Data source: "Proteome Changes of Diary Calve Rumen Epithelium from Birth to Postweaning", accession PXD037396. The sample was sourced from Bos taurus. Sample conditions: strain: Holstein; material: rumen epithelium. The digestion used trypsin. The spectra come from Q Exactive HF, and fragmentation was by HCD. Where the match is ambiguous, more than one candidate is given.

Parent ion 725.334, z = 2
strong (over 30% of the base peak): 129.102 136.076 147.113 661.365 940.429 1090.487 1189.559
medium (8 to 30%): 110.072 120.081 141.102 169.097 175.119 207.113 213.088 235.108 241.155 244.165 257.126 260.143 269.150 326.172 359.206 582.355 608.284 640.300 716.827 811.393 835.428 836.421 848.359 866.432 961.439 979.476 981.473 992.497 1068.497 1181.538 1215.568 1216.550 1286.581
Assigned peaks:
120.081 imm(F)
129.102 y1-H2O
136.076 imm(Y)
147.113 y1
207.113 a2
235.108 b2
608.284 y11²⁺
716.827 prec-NH3²⁺
811.393 y8
940.429 y9
1068.497 y10
1215.568 y11
1286.581 y12
Interpretation: YAFQEALNSAGEK and a sodium ion in place of a proton (+21.982 Da), position not fixed by the fragments, 90%
Protein match: Thioredoxin (TXN, O97680) | Protein positions: 9-21 | Organism: Bos taurus